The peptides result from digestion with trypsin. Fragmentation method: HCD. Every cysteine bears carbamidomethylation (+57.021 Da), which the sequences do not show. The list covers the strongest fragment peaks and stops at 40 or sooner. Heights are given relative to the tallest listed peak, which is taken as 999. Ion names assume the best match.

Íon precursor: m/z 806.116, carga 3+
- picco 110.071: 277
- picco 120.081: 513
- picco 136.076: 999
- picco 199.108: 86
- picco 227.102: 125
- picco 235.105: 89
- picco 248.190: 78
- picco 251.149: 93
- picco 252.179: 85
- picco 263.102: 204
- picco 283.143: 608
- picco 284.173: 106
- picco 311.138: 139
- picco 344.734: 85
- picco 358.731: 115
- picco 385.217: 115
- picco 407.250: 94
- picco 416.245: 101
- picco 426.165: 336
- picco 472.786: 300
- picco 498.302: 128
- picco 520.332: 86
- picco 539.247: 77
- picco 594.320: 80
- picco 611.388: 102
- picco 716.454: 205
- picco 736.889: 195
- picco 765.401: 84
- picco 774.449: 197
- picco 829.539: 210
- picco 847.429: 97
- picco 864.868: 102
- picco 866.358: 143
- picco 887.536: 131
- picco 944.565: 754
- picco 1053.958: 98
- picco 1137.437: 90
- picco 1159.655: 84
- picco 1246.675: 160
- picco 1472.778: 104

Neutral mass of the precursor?
Applying (m/z − 1.00728) × 3 yields 2415.326 Da.

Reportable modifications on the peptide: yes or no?
No, nothing to report.

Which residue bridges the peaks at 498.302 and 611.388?
The residue mass of leucine or isoleucine (L/I) is 113.084, which matches the gap of 113.086.

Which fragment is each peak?
y2 +HK 284.173, y3 +T 385.217, y4 +L 498.302, y5 +I 611.388, y6 +Y 774.449, y7 +L 887.536, y10 +GNT 1159.655, y11 +S 1246.675, y13 +PE 1472.778, y13++ 736.889, b2 +IH 251.149, b3 +R 407.250, b4 +L 520.332, b6 +PV 716.454, b6++ 358.731, b7 +I 829.539, b8 +D 944.565, b8++ 472.786, b14++ 765.401, internal PE-CO 199.108, internal PE 227.102, immonium H 110.071, immonium Y 136.076

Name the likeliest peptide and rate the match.
IHRLPVIDPESGNTLYILTHK
Conf.: 99%

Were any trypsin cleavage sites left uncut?
n = 1; after R3.

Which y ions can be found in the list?
y2, y3, y4, y5, y6, y7, y10, y11 and y13.